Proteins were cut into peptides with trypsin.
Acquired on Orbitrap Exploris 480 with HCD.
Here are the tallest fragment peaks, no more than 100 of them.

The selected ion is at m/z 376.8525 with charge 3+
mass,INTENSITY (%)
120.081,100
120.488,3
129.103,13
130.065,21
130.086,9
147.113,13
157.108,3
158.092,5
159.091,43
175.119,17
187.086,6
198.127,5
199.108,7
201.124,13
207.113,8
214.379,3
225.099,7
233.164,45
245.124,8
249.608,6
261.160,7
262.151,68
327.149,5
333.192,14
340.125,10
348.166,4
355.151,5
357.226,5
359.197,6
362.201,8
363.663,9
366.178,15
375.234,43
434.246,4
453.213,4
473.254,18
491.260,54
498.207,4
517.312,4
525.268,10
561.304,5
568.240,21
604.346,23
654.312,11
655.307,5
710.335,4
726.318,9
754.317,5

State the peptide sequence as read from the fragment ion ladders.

Given a precursor m/z of 376.8525 and a charge of 3+, the neutral mass equals 1127.536 Da.

We read the y series from the C-terminus, starting from water plus a proton (19.018):
y1 175.119: +156.101 = R
y2 262.151: +87.032 = S
y3 375.234: +113.083 = L/I
y4 561.304: +186.070 = W
Between the last y ion and the whole peptide (MH+): 567.24 = a gap, left open

b ions read from the N-terminal end; the starting point is a proton (1.007):
b 366.178: +365.171 = a gap, left open
b 453.213: +87.035 = S
b 568.240: +115.027 = D
b 754.317: +186.077 = W
Whole peptide (MH+, less water) minus the last b ion: 356.22 = a gap, left open

Partial sequence: <gap 365.171>SDWLSR. L = Leu or Ile.

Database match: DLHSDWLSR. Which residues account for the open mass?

365.171 Da is DLH, whose residues add up to 365.170.
Peptide mass: 1127.536 Da (calculated).

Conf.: confident
Annotated peaks:
157.108 y(1)-H2O
158.092 y(1)-NH3
159.091 W immonium
175.119 y(1)
201.124 a(2)
245.124 y(2)-NH3
262.151 y(2)
340.125 int HSD
348.166 b(3)-H2O
357.226 y(3)-H2O
366.178 b(3)
375.234 y(3)
453.213 b(4)
561.304 y(4)
568.240 b(5)
726.318 a(6)
754.317 b(6)